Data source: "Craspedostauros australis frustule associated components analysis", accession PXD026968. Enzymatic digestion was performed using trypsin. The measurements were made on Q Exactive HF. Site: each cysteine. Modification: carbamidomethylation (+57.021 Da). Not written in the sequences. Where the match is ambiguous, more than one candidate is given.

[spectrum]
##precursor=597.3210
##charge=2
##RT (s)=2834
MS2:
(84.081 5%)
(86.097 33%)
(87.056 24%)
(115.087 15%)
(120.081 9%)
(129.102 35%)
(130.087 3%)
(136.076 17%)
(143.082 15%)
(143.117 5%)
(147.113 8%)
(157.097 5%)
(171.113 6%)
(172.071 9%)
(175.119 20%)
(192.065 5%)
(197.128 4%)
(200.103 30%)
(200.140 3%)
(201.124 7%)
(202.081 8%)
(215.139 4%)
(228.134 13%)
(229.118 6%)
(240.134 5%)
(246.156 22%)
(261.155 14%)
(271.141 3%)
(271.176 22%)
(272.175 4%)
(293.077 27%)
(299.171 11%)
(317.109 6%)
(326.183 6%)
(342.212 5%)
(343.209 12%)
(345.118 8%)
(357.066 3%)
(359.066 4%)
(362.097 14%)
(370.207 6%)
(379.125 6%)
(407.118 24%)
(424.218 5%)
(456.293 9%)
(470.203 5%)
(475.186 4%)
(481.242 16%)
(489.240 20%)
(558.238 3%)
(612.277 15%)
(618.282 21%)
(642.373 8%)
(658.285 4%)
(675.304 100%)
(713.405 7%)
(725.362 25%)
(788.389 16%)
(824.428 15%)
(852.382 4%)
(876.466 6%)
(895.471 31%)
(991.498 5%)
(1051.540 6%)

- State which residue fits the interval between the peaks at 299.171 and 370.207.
  The separation is 71.036, consistent with alanine (A) at residue mass 71.037.

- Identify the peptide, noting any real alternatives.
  {"AAGVAVLMGYNK": "99%"}

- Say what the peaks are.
  y_1 at 147.11; y_2 at 261.16; y_3 at 424.22; y_4 at 481.24; y_5 at 612.28; y_6 at 725.36; y_7 at 824.43; y_8 at 895.47; b_2 at 143.08; b_3 at 200.10; b_4 at 299.17; b_5 at 370.21; b_8 at 713.41; y_1-H2O at 129.10; y_1-NH3 at 130.09; a_2 at 115.09; a_4 at 271.18; a_5 at 342.21; internal-AGV at 228.13; immonium K-NH3 at 84.08; immonium L/I at 86.10; immonium N at 87.06; immonium Y at 136.08

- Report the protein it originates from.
  Gfo/Idh/MocA-like oxidoreductase N-terminal domain-containing protein (CAUS1442_LOCUS9653, A0A7R9WWM5), residues 121 to 132 (shared; other genes: 1).